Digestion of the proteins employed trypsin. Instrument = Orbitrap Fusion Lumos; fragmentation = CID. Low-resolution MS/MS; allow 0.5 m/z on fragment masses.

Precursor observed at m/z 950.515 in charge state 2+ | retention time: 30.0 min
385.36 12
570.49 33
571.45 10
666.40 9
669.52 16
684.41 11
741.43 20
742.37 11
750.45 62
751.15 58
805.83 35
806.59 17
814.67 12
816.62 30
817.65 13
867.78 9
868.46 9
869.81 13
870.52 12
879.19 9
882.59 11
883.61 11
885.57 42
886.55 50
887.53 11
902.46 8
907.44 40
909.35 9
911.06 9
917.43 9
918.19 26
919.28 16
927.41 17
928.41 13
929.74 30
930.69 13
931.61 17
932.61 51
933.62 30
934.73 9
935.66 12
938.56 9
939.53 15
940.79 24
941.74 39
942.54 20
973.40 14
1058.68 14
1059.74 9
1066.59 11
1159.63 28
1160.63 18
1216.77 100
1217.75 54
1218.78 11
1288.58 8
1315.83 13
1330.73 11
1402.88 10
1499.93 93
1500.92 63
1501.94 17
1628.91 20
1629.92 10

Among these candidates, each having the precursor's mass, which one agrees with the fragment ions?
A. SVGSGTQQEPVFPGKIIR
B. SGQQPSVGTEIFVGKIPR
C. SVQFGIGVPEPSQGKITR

Answer B: SGQQPSVGTEIFVGKIPR. Matched b and y ions stand at 6 for A, 18 for B and 3 for C.

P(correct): 0.99
Peak annotations:
m/z 385.36: y3
m/z 570.49: y5
m/z 669.52: y6
m/z 816.62: y7
m/z 929.74: y8
m/z 1058.68: y9
m/z 1159.63: y10
m/z 1216.77: y11
m/z 1315.83: y12
m/z 1402.88: y13
m/z 1499.93: y14
m/z 750.45: y14 2+
m/z 814.67: y15 2+
m/z 907.44: y17 2+
m/z 684.41: b7
m/z 741.43: b8
m/z 1330.73: b13
m/z 1628.91: b16
m/z 666.40: b7-H2O
m/z 1066.59: b11-H2O
m/z 941.74: parent-H2O 2+
m/z 571.45: y5 iso1
m/z 742.37: b8 iso1
m/z 817.65: y7 iso1
m/z 930.69: y8 iso1
m/z 1059.74: y9 iso1
m/z 1160.63: y10 iso1
m/z 1217.75: y11 iso1
m/z 1500.92: y14 iso1
m/z 1629.92: b16 iso1